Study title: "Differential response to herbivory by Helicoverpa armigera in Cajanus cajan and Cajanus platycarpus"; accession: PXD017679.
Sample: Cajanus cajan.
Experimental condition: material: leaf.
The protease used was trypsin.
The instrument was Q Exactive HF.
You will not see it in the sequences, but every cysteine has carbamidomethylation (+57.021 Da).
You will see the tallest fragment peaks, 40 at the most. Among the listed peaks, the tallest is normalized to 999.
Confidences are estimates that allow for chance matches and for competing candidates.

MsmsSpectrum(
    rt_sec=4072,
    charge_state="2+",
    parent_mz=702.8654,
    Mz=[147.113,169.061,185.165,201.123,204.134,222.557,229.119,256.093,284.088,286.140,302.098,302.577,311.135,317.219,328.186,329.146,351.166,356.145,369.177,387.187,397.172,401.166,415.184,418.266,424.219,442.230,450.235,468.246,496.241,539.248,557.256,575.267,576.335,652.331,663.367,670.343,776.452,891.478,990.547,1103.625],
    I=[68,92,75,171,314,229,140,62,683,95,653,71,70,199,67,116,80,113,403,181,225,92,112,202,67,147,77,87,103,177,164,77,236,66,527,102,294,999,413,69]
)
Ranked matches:
1. EGDLVDISGTTIGK	0.99
Calculated monoisotopic mass: 1403.7144 Da; Precursor mass error: +1.3 ppm; Explained intensity: 72%; Bond coverage: 10 of 13; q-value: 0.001; Specificity: one end was not made by the enzyme
Fragment annotation: y1 = 147.113, b2-H2O = 169.061, IS internal = 201.123, y2 = 204.134, DL internal = 229.119, b3-H2O = 284.088, GDL internal = 286.140, b3 = 302.098, y3 = 317.219, DLV internal = 328.186, a4 = 387.187, b4-H2O = 397.172, b4 = 415.184, y4 = 418.266, b5-H2O = 496.241, y6 = 576.335, y7 = 663.367, y8 = 776.452, y9 = 891.478, y10 = 990.547, y11 = 1103.625